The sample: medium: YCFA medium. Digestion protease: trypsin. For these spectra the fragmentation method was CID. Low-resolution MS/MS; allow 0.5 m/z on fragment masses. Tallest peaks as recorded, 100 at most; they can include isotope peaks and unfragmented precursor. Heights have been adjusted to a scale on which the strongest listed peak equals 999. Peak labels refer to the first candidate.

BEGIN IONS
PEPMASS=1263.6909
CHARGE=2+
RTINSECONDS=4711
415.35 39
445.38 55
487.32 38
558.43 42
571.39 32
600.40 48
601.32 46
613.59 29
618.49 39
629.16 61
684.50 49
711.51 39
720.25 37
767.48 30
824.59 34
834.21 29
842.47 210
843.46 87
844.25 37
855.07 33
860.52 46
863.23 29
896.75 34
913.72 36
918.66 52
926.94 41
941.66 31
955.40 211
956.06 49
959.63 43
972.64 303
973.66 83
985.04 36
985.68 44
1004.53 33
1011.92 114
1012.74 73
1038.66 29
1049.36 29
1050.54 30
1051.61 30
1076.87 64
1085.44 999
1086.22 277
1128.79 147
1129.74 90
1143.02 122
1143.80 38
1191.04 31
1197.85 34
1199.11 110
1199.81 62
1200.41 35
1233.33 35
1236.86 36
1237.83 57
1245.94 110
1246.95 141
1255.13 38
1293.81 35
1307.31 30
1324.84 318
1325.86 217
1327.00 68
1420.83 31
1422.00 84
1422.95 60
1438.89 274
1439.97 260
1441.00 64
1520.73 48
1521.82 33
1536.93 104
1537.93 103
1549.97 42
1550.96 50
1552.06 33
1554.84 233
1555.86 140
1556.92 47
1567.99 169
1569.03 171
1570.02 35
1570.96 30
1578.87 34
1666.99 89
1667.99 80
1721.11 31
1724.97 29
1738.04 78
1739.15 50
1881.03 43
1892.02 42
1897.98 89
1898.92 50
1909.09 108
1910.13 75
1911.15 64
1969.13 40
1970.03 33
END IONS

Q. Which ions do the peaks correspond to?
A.
1085.44 → y21^2
1324.84 → y13
972.64 → y10
1438.89 → y14
1439.97 → y14 iso1
1554.84 → b14
1325.86 → y13 iso1
955.40 → y19^2
842.47 → b8-H2O
1569.03 → y15 iso1
1567.99 → y15
1128.79 → y11
1555.86 → b14 iso1
1143.02 → y22^2
1011.92 → y20^2
1199.11 → y23^2
1909.09 → y19
1536.93 → b14-H2O
1537.93 → b14-H2O iso1
1129.74 → y11 iso1
1897.98 → b17
1666.99 → y16
973.66 → y10 iso1
1667.99 → y16 iso1
1738.04 → y17
1910.13 → y19 iso1
445.38 → y5
1550.96 → y15-NH3
1898.92 → b17 iso1
1739.15 → y17 iso1
600.40 → b5-H2O
860.52 → b8
1881.03 → b17-NH3
959.63 → b9
1892.02 → y19-NH3
1549.97 → y15-H2O
558.43 → y6
1969.13 → b18
711.51 → y8-NH3
618.49 → b5
487.32 → b4-H2O
1552.06 → y15-NH3 iso1
1970.03 → b18 iso1
1420.83 → y14-H2O
834.21 → y16^2

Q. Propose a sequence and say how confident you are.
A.
* EIDFLGNAVENPVRPFVAILGGAK (0.99)

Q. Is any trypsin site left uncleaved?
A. Missed sites: 0.

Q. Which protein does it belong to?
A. Phosphoglycerate kinase (pgk, A0A1M6EF15, Butyrivibrio fibrisolvens), residues 187 to 210 (shared; other genes: 2).